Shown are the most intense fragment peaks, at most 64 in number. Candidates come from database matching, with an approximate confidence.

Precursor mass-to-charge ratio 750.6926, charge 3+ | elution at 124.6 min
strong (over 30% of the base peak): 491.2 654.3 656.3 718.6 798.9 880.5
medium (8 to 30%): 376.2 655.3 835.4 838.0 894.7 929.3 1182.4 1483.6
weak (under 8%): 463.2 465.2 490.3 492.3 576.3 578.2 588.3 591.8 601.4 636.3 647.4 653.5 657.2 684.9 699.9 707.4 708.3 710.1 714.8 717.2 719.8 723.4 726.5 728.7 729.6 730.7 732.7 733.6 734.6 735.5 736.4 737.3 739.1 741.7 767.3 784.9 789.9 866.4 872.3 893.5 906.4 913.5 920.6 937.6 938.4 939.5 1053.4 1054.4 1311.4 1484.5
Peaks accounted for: 376.2 = y1, 491.2 = y2, 654.3 = y3, 767.3 = y4, 929.3 = y13^2+, 578.2 = b3, 707.4 = b4, 835.4 = b5, 1053.4 = b6, 1182.4 = b7, 591.8 = b7^2+, 656.3 = b8^2+, 684.9 = b9^2+, 1483.6 = b10, 798.9 = b11^2+, 880.5 = b12^2+, 636.3 = y3-H2O, 492.3 = y2 isotope, 655.3 = y3 isotope, 1054.4 = b6 isotope, 1484.5 = b10 isotope
Peptide candidates:
1) [+229.1629]-YGQEQW[+31.9898]EEGDLYDK[+229.1629], probable
Modifications: a TMT 6/10/11-plex tag on the N-terminus, dioxidation on W6 and a TMT 6/10/11-plex tag on K14 | Chemical formula: C94[13C]8H146N20[15N]2O35 | Theoretical neutral mass: 2249.0530 Da | Error: +1.3 ppm | Cleavages seen: 12 of 13 | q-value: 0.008 | Neutral mass: 2249.056 Da | Residues the ladder does not order: G2-Q3

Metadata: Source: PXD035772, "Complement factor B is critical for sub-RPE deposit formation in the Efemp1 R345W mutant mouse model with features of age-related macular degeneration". Material from Mus musculus was analysed. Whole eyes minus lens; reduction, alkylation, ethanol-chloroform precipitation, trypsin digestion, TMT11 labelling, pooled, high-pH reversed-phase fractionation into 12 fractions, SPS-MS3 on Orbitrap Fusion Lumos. The protease used was trypsin. The measurements used Orbitrap Fusion Lumos as the mass spectrometer and CID for fragmentation. Fragment masses are of low resolution, good to about 0.5 m/z.